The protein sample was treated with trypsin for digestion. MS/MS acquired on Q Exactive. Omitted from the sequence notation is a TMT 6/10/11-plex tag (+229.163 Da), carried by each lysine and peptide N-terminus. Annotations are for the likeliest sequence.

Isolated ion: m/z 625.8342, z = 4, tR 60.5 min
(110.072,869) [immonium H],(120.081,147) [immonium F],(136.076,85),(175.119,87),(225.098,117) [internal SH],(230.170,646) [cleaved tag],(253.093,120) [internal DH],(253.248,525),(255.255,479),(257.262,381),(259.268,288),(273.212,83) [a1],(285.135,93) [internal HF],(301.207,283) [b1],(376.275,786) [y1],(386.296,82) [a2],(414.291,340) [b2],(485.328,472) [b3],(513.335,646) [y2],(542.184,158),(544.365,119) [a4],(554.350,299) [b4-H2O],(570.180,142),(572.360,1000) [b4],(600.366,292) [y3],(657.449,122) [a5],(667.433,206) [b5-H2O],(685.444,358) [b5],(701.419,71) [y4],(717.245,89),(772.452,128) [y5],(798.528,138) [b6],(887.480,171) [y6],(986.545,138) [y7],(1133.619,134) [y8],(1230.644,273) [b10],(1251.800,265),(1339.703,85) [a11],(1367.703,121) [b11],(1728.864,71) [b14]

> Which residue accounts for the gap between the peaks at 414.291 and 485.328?
The match is alanine (A): gap 71.037, residue mass 71.037.

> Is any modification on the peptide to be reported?
No.

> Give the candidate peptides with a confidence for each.
AIASLLSDDDHFVDATSHK
Conf.: 0.99

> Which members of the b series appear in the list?
b1, b2, b3, b4, b5, b6, b10, b11 and b14.

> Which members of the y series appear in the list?
y1, y2, y3, y4, y5, y6, y7 and y8.

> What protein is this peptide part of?
Uncharacterized protein (KIW84_053031, A0A9D5AG35, Pisum sativum), residues 164 to 182.